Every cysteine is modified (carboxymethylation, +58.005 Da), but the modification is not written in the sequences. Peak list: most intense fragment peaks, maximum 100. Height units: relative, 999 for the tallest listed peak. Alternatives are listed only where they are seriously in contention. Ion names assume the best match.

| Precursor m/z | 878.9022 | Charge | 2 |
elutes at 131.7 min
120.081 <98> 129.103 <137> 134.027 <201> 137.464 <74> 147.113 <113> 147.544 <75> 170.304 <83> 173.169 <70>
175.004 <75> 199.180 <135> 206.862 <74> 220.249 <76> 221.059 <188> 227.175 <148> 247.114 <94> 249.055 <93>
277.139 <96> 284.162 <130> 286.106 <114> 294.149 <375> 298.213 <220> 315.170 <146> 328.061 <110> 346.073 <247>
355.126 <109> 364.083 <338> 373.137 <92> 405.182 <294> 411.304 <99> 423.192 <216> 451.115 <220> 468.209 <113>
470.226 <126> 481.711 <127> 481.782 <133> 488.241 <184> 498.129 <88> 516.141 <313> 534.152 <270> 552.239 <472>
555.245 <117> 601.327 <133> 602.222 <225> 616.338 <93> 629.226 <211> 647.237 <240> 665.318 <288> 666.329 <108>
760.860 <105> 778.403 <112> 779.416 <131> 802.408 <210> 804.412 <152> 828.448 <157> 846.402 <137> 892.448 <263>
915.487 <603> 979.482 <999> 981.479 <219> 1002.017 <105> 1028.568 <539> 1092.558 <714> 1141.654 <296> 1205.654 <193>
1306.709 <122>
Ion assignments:
147.113 → y1 +K
294.149 → y2 +M[+15.9949]
423.192 → y3 +E
552.239 → y4 +E
665.318 → y5 +L
778.403 → y6 +L
892.448 → y7 +N
979.482 → y8 +S
1092.558 → y9 +L
1205.654 → y10 +L
1306.709 → y11 +T
249.055 → b2 +CS
364.083 → b3 +D
451.115 → b4 +S
129.103 → y1-H2O
405.182 → y3-H2O
828.448 → y7-CH4SO
915.487 → y8-CH4SO
1028.568 → y9-CH4SO
1141.654 → y10-CH4SO
346.073 → b3-H2O
534.152 → b5-H2O
647.237 → b6-H2O
134.027 → a1
221.059 → a2
199.180 → int. LL-CO
227.175 → int. LL
315.170 → int. LSN
Sequence: CSDSTLLSNLLEEM[+15.9949]K (99%)
Formula: C71H121N17O30S2
Theoretical neutral mass: 1755.7907 Da
Precursor error: -0.5 ppm
Explained intensity: 63%
Cleavages seen: 13 of 14
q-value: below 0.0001
Protein's organism: Homo sapiens
Residues whose order the peaks leave open: C1-S2

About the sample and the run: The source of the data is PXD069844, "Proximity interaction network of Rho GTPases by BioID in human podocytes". The sample material stems from Homo sapiens. Proteolysis was carried out with trypsin. Instrument = Orbitrap Fusion.